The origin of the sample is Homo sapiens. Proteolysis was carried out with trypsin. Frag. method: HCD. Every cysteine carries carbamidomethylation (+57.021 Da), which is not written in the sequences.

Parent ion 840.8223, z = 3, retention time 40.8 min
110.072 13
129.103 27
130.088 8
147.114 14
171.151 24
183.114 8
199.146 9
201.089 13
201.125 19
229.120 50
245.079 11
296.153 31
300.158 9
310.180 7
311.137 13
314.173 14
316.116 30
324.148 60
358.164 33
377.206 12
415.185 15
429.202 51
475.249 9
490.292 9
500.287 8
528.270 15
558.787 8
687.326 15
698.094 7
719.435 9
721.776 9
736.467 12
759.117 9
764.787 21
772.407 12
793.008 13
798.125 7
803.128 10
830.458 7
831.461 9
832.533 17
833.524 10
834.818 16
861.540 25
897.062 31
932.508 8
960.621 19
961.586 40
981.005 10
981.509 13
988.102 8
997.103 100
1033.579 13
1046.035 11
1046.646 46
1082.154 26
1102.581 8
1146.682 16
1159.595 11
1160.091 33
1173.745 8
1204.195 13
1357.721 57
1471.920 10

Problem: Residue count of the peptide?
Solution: A total of 23 residues.

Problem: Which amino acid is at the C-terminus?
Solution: Lysine (K)

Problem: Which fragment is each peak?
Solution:
ion	m/z
immonium H	110.07
y1-H2O	129.10
y1-NH3	130.09
y1	147.11
internal EA	201.09
a2	201.13
b2	229.12
internal DE	245.08
internal EAV	300.16
internal DEA	316.12
b3	358.16
y3	377.21
internal DEAV	415.19
b4	429.20
y4	490.29
b5	528.27
y6	719.44
y20 3+	721.78
y13 2+	736.47
y21 3+	764.79
y14 2+	793.01
y22 3+	803.13
precursor-H2O 3+	834.82
y15 2+	861.54
y16 2+	897.06
y8	960.62
y17 2+	961.59
y18-H2O 2+	988.10
y18 2+	997.10
y19 2+	1046.65
y20 2+	1082.15
y21 2+	1146.68
y22 2+	1204.20
y13	1471.92

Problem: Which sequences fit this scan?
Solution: LDEAVAEAHLGKLNVKLTKLTEK - confident